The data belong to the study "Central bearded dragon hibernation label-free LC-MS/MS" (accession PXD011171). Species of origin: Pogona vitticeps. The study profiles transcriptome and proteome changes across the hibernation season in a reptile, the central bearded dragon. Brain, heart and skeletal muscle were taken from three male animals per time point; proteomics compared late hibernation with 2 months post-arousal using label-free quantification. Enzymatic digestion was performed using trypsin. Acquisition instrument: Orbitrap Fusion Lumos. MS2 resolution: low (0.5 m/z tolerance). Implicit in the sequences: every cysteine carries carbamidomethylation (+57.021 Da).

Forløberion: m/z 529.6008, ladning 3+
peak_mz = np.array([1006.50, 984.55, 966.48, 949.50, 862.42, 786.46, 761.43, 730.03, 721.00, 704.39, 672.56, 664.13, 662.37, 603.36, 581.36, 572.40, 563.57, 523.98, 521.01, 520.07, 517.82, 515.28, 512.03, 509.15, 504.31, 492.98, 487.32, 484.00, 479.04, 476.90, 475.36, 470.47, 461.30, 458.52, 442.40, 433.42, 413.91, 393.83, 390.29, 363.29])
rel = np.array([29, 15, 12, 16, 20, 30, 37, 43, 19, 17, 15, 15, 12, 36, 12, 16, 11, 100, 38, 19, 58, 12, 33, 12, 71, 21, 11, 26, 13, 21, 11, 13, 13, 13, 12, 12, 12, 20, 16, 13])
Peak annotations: b7++ at 363.29, y3 at 390.29, b8++ at 413.91, b9-H2O++ at 433.42, b9++ at 442.40, y9++ at 475.36, b10-H2O++ at 484.00, y4-NH3 or y14+++ at 487.32, b10++ at 492.98, y4 at 504.31, parent-H2O+++ at 523.98, y11++ at 572.40, b5 at 581.36, y5 at 603.36, y13++ at 672.56, y6 at 704.39, y14-H2O++ at 721.00, y14++ at 730.03, y7 at 761.43, y8 at 862.42, y9 at 949.50, b10-H2O at 966.48, b10 at 984.55, y10 at 1006.50
Candidate peptides:
* KDSLHGSTGTVNTNR (prob. 0.99)
Molecular formula: C63H107N23O25; Calculated monoisotopic mass: 1585.7808 Da; Error: -0.2 ppm; Share of listed intensity explained: 64%; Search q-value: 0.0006; Taxon: Pogona vitticeps; Order taken from the database: S3-L4, T13-R15